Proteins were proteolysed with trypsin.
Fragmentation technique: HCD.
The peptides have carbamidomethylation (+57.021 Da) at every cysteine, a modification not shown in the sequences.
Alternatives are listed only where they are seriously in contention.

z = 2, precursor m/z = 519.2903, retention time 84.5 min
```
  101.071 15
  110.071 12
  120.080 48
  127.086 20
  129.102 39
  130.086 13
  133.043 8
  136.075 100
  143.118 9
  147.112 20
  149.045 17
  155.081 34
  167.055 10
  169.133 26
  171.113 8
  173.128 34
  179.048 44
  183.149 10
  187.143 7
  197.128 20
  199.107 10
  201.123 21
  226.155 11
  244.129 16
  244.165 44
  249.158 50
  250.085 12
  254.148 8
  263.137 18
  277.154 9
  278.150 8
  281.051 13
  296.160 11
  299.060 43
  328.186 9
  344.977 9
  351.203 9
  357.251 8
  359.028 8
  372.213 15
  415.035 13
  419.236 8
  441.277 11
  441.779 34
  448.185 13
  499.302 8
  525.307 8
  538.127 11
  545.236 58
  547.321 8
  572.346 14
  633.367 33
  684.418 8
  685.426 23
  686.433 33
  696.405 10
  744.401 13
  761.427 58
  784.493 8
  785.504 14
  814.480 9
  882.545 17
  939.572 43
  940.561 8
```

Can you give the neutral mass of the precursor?
The value is 1036.566 Da, the product of (m/z − 1.00728) and 2.

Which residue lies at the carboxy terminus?
Phenylalanine, F.

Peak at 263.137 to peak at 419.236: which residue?
The gap amounts to 156.099; the matching residue is arginine (R) at residue mass 156.101.

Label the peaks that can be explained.
y(2)+ = 263.137, y(3)+ = 419.236, y(5)+ = 633.367, y(6)+ = 761.427, b(2)+ = 277.154, y(6)-NH3+ = 744.401, y(6)-H2O++ = 372.213, a(2)+ = 249.158, immonium Q = 101.071, immonium F = 120.080, immonium Y = 136.075

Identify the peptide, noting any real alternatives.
{"YLQTIRPF": "95%"}

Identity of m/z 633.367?
m/z 633.367 is labelled y(5)+, which refers to the last 5 residues (TIRPF), charge 1+.

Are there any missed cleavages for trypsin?
Missed sites: 0.

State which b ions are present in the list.
b2.

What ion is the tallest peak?
The signal at m/z 136.075 corresponds to immonium Y, namely the immonium ion of tyrosine.